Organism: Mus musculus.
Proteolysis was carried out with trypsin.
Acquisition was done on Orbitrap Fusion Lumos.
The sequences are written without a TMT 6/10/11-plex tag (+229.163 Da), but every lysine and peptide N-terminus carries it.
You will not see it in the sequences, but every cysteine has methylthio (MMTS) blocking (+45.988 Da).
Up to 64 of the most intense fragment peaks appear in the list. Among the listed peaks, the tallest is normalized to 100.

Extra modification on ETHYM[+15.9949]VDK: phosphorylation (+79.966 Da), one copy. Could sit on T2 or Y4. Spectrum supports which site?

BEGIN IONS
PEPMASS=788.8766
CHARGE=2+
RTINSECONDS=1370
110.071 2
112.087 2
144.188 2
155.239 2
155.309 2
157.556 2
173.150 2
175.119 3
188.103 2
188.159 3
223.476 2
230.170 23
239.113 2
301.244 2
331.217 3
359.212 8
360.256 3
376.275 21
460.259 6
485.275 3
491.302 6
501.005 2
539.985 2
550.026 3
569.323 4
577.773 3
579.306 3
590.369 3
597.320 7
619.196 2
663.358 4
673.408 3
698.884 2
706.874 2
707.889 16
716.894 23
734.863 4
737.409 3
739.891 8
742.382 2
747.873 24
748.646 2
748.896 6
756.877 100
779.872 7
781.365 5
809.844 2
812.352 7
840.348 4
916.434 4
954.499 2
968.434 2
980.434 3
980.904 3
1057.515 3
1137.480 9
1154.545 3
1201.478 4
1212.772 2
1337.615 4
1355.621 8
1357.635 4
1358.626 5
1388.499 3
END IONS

A fit to b2 at 460.259, b3 at 597.320 and y5 at 980.434 is obtained with Y4 and not with T2. Result: site Y4, ETHY[+79.9663]M[+15.9949]VDK.

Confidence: 0.99
Fragment assignments:
y1	376.275
y2	491.302
y3	590.369
y4	737.409
y5	980.434
b1	359.212
b2	460.259
b3	597.320
b4	840.348
b7	1201.478
y4-CH4SO	673.408
y5-CH4SO	916.434
y7-CH4SO	1154.545
b3-H2O	579.306
b7-CH4SO	1137.480
a1	331.217
a3	569.323
a4	812.352
parent-H3PO4++	739.891
parent-CH4SO++	756.877
parent-H2O++	779.872
immonium H	110.071
whole tag	230.170